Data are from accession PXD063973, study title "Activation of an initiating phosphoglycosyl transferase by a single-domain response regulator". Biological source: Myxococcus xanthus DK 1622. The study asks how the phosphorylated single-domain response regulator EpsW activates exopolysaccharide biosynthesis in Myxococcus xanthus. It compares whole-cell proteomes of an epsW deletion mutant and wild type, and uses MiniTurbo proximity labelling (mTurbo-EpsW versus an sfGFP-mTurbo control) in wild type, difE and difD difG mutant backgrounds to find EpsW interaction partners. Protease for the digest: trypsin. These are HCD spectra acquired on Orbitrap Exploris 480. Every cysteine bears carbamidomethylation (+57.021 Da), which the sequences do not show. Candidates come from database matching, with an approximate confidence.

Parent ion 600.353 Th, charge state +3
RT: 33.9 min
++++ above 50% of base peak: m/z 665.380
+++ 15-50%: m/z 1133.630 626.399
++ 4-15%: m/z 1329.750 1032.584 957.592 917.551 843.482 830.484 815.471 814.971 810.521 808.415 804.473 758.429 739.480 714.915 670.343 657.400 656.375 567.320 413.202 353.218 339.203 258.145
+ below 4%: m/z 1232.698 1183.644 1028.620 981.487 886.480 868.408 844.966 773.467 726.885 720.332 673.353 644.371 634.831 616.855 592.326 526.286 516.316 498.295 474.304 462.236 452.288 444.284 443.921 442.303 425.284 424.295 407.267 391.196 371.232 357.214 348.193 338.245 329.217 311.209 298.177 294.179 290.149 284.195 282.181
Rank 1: LGLSVPVTDLFGRPTVK [almost certain]
Elemental formula: C83H139N21O23; Calculated monoisotopic mass: 1798.0353 Da; Matched intensity: 65%; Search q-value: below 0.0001; Species: Myxococcus xanthus; Stretches of unproven order: G12-R13, P14-K17
Fragment matches:
665.380,y12++
1133.630,y10+
758.429,y14++
1329.750,y12+
843.482,y16++
804.473,y7+
714.915,y13++
657.400,y6+
353.218,b4-H2O+
413.202,internal-PVTD
917.551,y8+
1032.584,y9+
567.320,y10++
815.471,y15++ isotope
656.375,y12-H2O++
814.971,y15++
452.288,b5-H2O+
444.284,y4+
284.195,b3+
357.214,internal-GLSV
526.286,internal-PVTDL
1232.698,y11+
616.855,y11++
371.232,b4+
298.177,internal-PVT
673.353,internal-PVTDLF
329.217,y3-H2O+
Probable co-eluting peptide: GSLIGFPVVGVR [z=2] - b3+ 258.145, y6+ 626.399, y7+ 773.467, y8+ 830.484